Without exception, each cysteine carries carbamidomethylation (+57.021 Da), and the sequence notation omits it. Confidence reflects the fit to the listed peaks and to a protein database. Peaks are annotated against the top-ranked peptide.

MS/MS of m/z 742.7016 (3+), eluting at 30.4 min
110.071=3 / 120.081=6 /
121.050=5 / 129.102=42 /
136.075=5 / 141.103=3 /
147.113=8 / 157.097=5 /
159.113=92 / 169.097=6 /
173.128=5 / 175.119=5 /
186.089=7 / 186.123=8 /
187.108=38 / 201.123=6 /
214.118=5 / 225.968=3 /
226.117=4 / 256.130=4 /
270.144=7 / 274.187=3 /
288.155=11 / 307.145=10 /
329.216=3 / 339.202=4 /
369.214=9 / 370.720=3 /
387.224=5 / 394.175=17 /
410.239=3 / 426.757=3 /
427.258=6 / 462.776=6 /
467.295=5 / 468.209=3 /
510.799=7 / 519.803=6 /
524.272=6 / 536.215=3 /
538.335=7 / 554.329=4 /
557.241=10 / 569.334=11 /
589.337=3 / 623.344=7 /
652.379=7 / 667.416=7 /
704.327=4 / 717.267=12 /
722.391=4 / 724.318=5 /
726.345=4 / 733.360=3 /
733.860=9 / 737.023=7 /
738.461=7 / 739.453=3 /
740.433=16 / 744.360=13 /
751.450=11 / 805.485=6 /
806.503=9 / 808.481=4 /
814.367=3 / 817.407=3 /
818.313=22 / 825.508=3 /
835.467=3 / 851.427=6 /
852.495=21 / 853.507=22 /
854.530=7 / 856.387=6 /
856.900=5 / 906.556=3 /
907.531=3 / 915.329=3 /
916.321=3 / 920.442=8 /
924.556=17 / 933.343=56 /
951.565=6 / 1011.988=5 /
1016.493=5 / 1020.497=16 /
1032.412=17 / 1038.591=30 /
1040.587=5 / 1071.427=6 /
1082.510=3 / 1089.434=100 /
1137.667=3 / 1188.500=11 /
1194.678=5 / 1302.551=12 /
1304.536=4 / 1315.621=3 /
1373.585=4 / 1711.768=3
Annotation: 129.102 (y1-H2O), 136.075 (immonium Y), 147.113 (y1), 157.097 (int(VG)), 159.113 (a2), 169.097 (b2-H2O), 173.128 (int(VT-CO)), 186.089 (int(AN)), 186.123 (int(NV-CO)), 187.108 (b2), 201.123 (int(VT)), 214.118 (int(NV)), 226.117 (int(PQ)), 270.144 (b3-H2O), 288.155 (b3), 307.145 (y2), 329.216 (int(TVK)), 339.202 (int(PQI)), 369.214 (b4-H2O), 370.720 (b7++), 387.224 (b4), 394.175 (y3), 410.239 (int(PQIA)), 427.258 (b8++), 462.776 (b9++), 467.295 (int(KPQI)), 510.799 (b10-H2O++), 519.803 (b10++), 536.215 (y9-H2O++), 557.241 (y4), 569.334 (b11++), 589.337 (b12-NH3++), 717.267 (y5), 737.023 (precursor-NH3+++), 740.433 (b7), 818.313 (y6), 853.507 (b8), 856.387 (y15++), 906.556 (b9-H2O), 907.531 (b9-NH3), 915.329 (y7-H2O), 916.321 (y7-NH3), 920.442 (y16++), 924.556 (b9), 933.343 (y7), 1011.988 (y18-NH3++), 1020.497 (y18++), 1032.412 (y8), 1038.591 (b10), 1071.427 (y9-H2O), 1089.434 (y9), 1137.667 (b11), 1188.500 (y10), 1194.678 (b12), 1302.551 (y11), 1373.585 (y12), 1711.768 (y15)
Matches:
  SVTVKPQIANVGVDTCYSCK - 99%
Modified residues: only the fixed ones | Calculated monoisotopic mass: 2225.0820 Da | Error: +0.4 ppm | Backbone bonds with an ion: 17 of 19 | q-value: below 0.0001 | Precursor neutral mass: 2225.083 Da

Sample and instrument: Sample organism: Scophthalmus maximus. Conditions of this sample: material: liver lipid droplets; time: 48 hours post-injection; treatment: PBS injection (control). Proteolysis: trypsin. MS/MS on Q Exactive HF, fragmentation by HCD.